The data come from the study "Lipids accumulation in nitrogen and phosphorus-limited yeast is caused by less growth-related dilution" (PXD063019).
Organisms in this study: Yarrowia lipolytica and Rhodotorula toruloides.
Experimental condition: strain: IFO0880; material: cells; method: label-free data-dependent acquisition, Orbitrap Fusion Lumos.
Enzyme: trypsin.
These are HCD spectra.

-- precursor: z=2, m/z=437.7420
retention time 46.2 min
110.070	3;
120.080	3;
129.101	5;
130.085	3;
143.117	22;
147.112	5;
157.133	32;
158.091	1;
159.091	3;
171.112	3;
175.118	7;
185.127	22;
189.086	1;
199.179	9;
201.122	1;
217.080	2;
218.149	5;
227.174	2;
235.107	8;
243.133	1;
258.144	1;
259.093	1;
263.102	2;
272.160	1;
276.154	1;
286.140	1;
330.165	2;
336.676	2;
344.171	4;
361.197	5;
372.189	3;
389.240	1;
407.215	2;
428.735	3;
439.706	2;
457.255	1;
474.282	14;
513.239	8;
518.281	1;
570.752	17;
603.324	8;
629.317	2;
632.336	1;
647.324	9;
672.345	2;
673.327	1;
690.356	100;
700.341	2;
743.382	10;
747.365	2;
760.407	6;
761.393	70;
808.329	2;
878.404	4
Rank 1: IASELWR
Chance of being right: 0.99
Elemental formula: C40H63N11O11 | Share of listed intensity explained: 68% | Observed mass: 873.469 Da
Marked peaks:
* 175.12 = y1
* 361.20 = y2
* 474.28 = y3
* 603.32 = y4
* 690.36 = y5
* 761.39 = y6
* 185.13 = b2
* 272.16 = b3
* 158.09 = y1-NH3
* 344.17 = y2-NH3
* 457.26 = y3-NH3
* 672.35 = y5-H2O
* 673.33 = y5-NH3
* 336.68 = y5-H2O²⁺
* 743.38 = y6-H2O
* 157.13 = a2
* 428.74 = parent-H2O²⁺
* 189.09 = internal-SE-CO
* 217.08 = internal-SE
* 243.13 = internal-EL
* 330.17 = internal-SEL
* 159.09 = imm(W)